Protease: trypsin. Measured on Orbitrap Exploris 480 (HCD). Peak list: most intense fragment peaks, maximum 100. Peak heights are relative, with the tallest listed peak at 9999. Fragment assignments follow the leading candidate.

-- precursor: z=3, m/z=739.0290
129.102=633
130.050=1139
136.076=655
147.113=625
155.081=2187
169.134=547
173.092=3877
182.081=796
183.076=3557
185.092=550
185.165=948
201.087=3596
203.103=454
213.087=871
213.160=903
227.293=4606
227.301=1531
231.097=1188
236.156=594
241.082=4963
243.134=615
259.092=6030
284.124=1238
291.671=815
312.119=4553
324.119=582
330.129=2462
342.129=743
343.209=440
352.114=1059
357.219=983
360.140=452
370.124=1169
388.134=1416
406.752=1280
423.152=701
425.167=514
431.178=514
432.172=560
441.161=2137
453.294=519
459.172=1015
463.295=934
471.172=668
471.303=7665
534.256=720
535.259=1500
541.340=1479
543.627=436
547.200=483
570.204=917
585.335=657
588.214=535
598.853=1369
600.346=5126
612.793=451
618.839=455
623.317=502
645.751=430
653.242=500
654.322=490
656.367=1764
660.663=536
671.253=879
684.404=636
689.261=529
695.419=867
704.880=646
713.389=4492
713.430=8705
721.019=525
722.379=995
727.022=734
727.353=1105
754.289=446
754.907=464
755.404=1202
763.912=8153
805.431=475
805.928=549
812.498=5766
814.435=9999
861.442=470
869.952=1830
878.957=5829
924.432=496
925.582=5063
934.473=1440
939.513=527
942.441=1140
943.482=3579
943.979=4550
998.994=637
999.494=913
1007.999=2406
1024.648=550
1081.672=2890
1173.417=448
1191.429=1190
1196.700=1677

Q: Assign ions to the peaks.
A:
147.113 y_1
471.303 y_4
236.156 y_4++
600.346 y_5
713.430 y_6
357.219 y_6++
812.498 y_7
406.752 y_7++
925.582 y_8
463.295 y_8++
1024.648 y_9
1081.672 y_10
541.340 y_10++
1196.700 y_11
598.853 y_11++
656.367 y_12++
713.389 y_13++
763.912 y_14++
814.435 y_15++
878.957 y_16++
943.482 y_17++
1007.999 y_18++
201.087 b_2
330.129 b_3
459.172 b_4
588.214 b_5
689.261 b_6
1191.429 b_11
129.102 y_1-H2O
453.294 y_4-H2O
291.671 y_5-H2O++
695.419 y_6-H2O
704.880 y_13-NH3++
754.907 y_14-H2O++
755.404 y_14-NH3++
805.431 y_15-H2O++
805.928 y_15-NH3++
869.952 y_16-H2O++
934.473 y_17-H2O++
998.994 y_18-H2O++
999.494 y_18-NH3++
183.076 b_2-H2O
312.119 b_3-H2O
441.161 b_4-H2O
570.204 b_5-H2O
671.253 b_6-H2O
1173.417 b_11-H2O
173.092 a_2
431.178 a_4
185.092 internal TT-H2O
185.165 internal VL-CO
203.103 internal TT
213.087 internal ET-H2O
213.160 internal VL
231.097 internal ET
241.082 internal EE-H2O
243.134 internal LE
259.092 internal EE
342.129 internal EET-H2O
360.140 internal EET
370.124 internal EEE-H2O
388.134 internal EEE
432.172 internal TTND
943.979 y_17++ isotope

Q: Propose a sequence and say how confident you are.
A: EAEEETTNDN(+0.98)GVLVLEPARK - confident

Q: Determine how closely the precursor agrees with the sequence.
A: With a calculated m/z of 739.0290, the error comes to 0.0 ppm.